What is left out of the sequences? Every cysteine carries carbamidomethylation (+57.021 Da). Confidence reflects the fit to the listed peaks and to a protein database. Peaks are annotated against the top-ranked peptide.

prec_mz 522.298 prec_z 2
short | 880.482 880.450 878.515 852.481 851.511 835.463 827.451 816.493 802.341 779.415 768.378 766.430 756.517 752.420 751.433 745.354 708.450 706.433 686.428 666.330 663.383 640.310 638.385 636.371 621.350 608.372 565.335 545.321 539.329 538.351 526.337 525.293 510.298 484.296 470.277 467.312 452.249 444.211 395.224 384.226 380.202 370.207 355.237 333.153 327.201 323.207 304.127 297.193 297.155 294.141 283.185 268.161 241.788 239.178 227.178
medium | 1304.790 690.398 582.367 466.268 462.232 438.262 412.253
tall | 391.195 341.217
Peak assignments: y3 +GAF at 294.141; y4 +P at 391.195; y5 +A at 462.232; b3 +NLI at 341.217; b4 +A at 412.253; b3-H2O at 323.207; b4-NH3 at 395.224; b5-NH3 at 466.268; b6-NH3 at 565.335; b7-NH3 at 636.371; int APGA at 297.155
Assignment: NLIAAVAPGAF
Chance of being right: 99%
Modifications: none | Monoisotopic mass: 1042.5811 Da | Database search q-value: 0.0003 | Organism: Homo sapiens | Precursor neutral mass: 1042.581 Da | Cleavage: one end was not made by the enzyme | Residues the ladder does not order: N1-I3, A5-V6, G9-F11

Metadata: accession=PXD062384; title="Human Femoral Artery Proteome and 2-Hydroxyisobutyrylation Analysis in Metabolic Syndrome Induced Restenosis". Organism: Homo sapiens. The proteins underwent trypsin digestion. MS instrument: timsTOF Pro. The peak lists were processed by MaxQuant, which moves fragments of known charge to their 1+ m/z.